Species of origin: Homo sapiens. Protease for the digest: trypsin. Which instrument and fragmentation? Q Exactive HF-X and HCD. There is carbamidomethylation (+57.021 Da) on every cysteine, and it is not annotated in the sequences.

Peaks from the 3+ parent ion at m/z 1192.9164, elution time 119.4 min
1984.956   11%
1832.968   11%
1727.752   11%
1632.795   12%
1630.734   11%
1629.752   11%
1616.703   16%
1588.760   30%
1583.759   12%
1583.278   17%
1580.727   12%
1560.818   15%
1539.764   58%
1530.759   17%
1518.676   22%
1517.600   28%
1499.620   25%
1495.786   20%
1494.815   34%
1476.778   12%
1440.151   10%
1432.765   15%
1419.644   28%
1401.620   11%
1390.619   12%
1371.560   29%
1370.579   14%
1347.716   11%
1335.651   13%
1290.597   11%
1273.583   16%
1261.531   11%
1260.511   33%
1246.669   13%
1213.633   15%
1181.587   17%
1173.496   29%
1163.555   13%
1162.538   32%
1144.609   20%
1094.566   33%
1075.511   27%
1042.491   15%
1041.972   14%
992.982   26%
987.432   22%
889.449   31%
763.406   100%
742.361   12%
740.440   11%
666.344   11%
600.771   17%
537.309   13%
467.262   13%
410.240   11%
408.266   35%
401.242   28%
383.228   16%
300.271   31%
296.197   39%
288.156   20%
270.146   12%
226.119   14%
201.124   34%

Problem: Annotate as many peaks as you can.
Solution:
y7: 763.406
y29-H3PO4(2+): 1539.764
b3-H2O: 296.197
y4: 408.266
b2: 201.124
b14: 1494.815
y12: 1260.511
y12-H3PO4: 1162.538
y9-H3PO4: 889.449
y29(2+): 1588.760
y13-NH3: 1371.560
y11: 1173.496
y14: 1517.600
y14-H3PO4: 1419.644
b4: 401.242
y11-H3PO4: 1075.511
y19-H3PO4(2+): 992.982
y14-H2O: 1499.620
y9: 987.432
int SLS: 288.156
y30-H3PO4(2+): 1583.278
y15: 1616.703
b4-H2O: 383.228
y19(2+): 1041.972
int PQ: 226.119
y13-H2O: 1370.579
int PQLQ: 467.262
y5: 537.309
b12: 1246.669
int SLS-H2O: 270.146
b14-H2O: 1476.778
y16-NH3: 1727.752
y13-H3PO4: 1290.597
y19-H3PO4: 1984.956
b13: 1347.716
b17: 1832.968
int PALQ: 410.240
y6: 666.344

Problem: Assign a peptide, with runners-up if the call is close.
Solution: LSLSPALQDALHTFPQLQVEQSGEGS[+79.9663]PEEGAVR[+6.0201]
Reliability: 99%

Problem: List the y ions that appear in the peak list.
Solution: y4, y5, y6, y7, y9, y11, y12, y14, y15, y19 and y29.

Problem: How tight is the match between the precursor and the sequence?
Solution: m/z (calc) = 1192.9153; error = +0.9 ppm.